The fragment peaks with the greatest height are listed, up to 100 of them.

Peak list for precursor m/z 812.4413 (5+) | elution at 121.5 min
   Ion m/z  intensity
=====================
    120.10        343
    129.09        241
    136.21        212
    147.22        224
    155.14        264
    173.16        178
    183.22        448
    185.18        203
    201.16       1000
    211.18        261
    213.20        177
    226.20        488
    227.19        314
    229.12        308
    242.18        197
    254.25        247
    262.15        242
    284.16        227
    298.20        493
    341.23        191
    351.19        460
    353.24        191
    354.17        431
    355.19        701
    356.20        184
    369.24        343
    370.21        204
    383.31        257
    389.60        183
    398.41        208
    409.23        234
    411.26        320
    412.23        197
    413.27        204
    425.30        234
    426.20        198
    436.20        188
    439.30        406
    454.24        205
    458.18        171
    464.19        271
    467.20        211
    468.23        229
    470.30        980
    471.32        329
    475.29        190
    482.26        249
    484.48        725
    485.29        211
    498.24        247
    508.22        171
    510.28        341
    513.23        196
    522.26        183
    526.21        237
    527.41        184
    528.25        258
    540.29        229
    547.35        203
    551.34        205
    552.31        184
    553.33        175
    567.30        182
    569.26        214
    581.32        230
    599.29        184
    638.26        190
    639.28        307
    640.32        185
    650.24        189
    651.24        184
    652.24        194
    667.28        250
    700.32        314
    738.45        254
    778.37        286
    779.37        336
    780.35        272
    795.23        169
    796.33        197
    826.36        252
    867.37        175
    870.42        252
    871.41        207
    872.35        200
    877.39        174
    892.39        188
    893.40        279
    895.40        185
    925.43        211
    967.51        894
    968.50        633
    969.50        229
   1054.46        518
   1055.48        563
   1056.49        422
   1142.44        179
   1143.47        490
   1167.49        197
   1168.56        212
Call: EVPEAIVGAGTVLNPQQLAEVTEAGAQFAISPGLTEPLLK
Posterior probability: 0.90
Could also be: nothing close
Modifications: none
Formula: C182H297N45O59
Theoretical neutral mass: 4057.1623 Da
Error: +1.9 ppm
Share of listed intensity explained: 31%
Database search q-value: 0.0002
Order not shown by the fragments: E1-V2, P3-A5, V7-A29, G33-L34, P37-K40
Explained peaks: 470.30: y4, 599.29: y5 +E, 700.32: y6 +T, 870.42: y8 +GL, 967.51: y9 +P, 1054.46: y10 +S, 1167.49: y11 +I, 229.12: b2 +EV, 526.21: b5 +PEA, 639.28: b6 +I, 129.09: y1-H2O, 355.19: y3-H2O, 581.32: y5-H2O, 508.22: b5-H2O, 201.16: a2, 298.20: a3, 498.24: a5, 895.40: a10, 120.10: imm F, 471.32: y4 isotope, 968.50: y9 isotope

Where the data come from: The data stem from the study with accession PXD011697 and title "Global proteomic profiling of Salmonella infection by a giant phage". The sample material stems from Salmonella phage SPN3US. Sample conditions: material: cells; medium: M9CA medium with glucose. Enzyme used for proteolysis: trypsin. Run on Orbitrap Fusion Lumos. MS2 resolution: low (0.5 m/z tolerance).